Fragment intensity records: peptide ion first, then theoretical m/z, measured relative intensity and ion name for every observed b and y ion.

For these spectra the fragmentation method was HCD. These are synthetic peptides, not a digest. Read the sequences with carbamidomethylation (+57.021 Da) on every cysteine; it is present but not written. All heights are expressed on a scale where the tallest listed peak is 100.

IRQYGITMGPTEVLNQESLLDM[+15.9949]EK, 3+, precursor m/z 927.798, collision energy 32
147.1128 19 y1
270.1924 9 b2
398.2510 15 b3
423.1908 53 y3
538.2177 74 y4
561.3143 20 b4
609.8186 19 b11^2+
618.3358 24 b5
651.3018 58 y5
668.3267 11 y11^2+
674.3399 27 b12^2+
723.8741 15 b13^2+
731.4199 98 b6
764.3859 21 y6
832.4676 50 b7
851.4179 73 y7
901.4669 17 b16^2+
963.5081 100 b8
980.4605 68 y8
1020.5295 99 b9
1108.5190 21 y9
1218.6300 17 b11
1222.5620 74 y10
1335.6461 47 y11
1347.6726 54 b12
1446.7410 38 b13
1559.8251 16 b14

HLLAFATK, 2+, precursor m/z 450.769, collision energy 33
147.1128 76 y1
248.1605 38 y2
251.1503 100 b2
319.1976 20 y3
364.2343 16 b3
377.7159 2 b7^2+
435.2714 23 b4
466.2660 17 y4
537.3031 18 y5
582.3398 26 b5
650.3872 69 y6
754.4246 8 b7
763.4713 37 y7

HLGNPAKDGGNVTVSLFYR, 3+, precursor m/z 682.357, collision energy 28
175.1190 25 y1
251.1503 61 b2
422.2146 35 b4
485.2507 17 y3
531.2598 18 b11^2+
580.7940 33 b12^2+
590.3045 37 b6
631.3178 19 b13^2+
685.3668 57 y5
728.3832 17 y13^2+
784.4352 45 y6
812.4281 83 y15^2+
885.4828 100 y7
897.9603 86 y17^2+
954.5023 53 y18^2+
984.5513 26 y8
1327.6641 20 y12

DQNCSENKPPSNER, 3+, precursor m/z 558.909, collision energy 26
244.0928 28 b2
350.1747 31 y6^2+
358.1357 6 b3
414.2221 6 y7^2+
471.2436 7 y8^2+
535.7649 4 y9^2+
579.2809 24 y10^2+
602.2892 16 y5
659.2962 32 y11^2+
699.3420 35 y6
716.3177 100 y12^2+

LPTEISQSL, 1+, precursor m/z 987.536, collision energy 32
132.1019 1 y1
211.1441 9 b2
219.1339 1 y2
312.1918 8 b3
347.1925 3 y3
434.2245 3 y4
441.2344 100 b4
547.3086 2 y5
554.3184 31 b5
641.3505 11 b6
676.3512 1 y6
769.4091 8 b7
856.4411 7 b8
874.4517 7 y8

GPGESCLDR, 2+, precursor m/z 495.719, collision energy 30
155.0815 34 b2
175.1190 20 y1
212.1030 19 b3
290.1459 8 y2
325.6500 2 y5^2+
341.1456 18 b4
403.2299 9 y3
428.1776 2 b5
467.2084 66 y8^2+
563.2606 22 y4
650.2927 92 y5
779.3352 20 y6
816.3193 2 b8
836.3567 100 y7

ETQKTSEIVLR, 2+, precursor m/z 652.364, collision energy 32
175.1190 12 y1
231.0975 3 b2
288.2030 6 y2
359.1561 3 b3
387.2714 7 y3
473.2900 10 y8^2+
487.2511 2 b4
500.3555 11 y4
537.3193 5 y9^2+
587.8431 9 y10^2+
629.3981 9 y5
716.4301 46 y6
804.3734 1 b7
817.4778 100 y7
917.4575 1 b8
945.5728 45 y8
1016.5259 1 b9
1073.6313 12 y9
1129.6100 1 b10

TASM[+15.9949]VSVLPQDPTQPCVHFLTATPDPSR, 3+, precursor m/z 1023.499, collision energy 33
173.0921 6 b2
175.1190 12 y1
260.1241 5 b3
359.2037 100 y3
407.1595 13 b4
506.2279 8 b5
571.2834 18 y5
593.2599 4 b6
672.3311 10 y6
692.3284 5 b7
743.3682 5 y7
799.3932 14 y14^2+
844.4159 13 y8
913.9464 5 y16^2+
957.5000 13 y9
962.4727 37 y17^2+
1019.9862 4 y18^2+
1104.5684 11 y10
1132.5419 42 y20^2+
1189.0839 9 y21^2+
1241.6273 18 y11
1282.1342 3 y23^2+
1340.6957 5 y12
1597.7792 40 y14

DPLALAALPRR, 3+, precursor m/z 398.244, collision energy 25
175.1190 4 y1
213.0870 12 b2
214.6400 1 y3^2+
271.1821 1 y4^2+
306.7007 3 y5^2+
326.1711 8 b3
342.2192 16 y6^2+
397.2082 4 b4
398.7612 46 y7^2+
428.2728 5 y3
434.2798 100 y8^2+
490.8218 73 y9^2+
539.3482 5 y10^2+
541.3569 1 y4
581.3293 1 b6
612.3940 2 y5
683.4311 2 y6